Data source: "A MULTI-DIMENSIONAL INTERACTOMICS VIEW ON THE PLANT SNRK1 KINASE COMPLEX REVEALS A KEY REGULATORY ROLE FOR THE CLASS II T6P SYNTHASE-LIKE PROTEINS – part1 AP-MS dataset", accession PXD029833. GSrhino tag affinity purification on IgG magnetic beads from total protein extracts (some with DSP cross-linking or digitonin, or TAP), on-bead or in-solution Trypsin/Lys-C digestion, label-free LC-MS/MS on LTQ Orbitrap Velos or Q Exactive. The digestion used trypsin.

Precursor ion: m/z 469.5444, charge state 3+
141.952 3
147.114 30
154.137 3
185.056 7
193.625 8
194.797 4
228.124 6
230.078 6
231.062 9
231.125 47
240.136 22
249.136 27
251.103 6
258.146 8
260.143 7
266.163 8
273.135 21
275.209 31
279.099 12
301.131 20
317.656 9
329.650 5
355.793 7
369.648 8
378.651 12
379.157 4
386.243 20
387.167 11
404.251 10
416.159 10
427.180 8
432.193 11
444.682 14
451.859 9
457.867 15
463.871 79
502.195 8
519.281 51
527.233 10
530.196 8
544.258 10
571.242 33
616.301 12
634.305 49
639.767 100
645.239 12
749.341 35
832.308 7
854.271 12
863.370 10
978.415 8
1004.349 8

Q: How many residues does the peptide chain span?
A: 11 amino acid residues.

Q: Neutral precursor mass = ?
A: Taking the proton mass 1.00728 off the m/z and then multiplying by 3 gives 1405.611 Da.

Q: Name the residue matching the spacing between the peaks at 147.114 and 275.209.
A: Peak-to-peak difference 128.095; matches lysine (K), residue mass 128.095.

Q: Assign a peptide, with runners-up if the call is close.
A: KHYDNDDDEKK, probability 0.99

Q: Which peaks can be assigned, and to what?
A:
* 147.114 = y1
* 193.625 = y3-H2O^2+
* 230.078 = int DN
* 231.062 = int DD
* 240.136 = int EK-H2O
* 249.136 = b2-NH3
* 251.103 = int YD-CO
* 258.146 = int EK
* 260.143 = y4^2+
* 266.163 = b2
* 273.135 = int HY-CO
* 275.209 = y2
* 279.099 = int YD
* 301.131 = int HY
* 317.656 = y5^2+
* 329.650 = b5^2+
* 378.651 = b6-NH3^2+
* 386.243 = y3-H2O
* 387.167 = b6^2+
* 404.251 = y3
* 416.159 = int HYD
* 432.193 = y7^2+
* 444.682 = b7^2+
* 463.871 = prec-NH3^3+
* 502.195 = b8^2+
* 519.281 = y4
* 527.233 = b4-NH3
* 544.258 = b4
* 571.242 = y9^2+
* 616.301 = y5-H2O
* 634.305 = y5
* 639.767 = y10^2+
* 749.341 = y6
* 863.370 = y7
* 978.415 = y8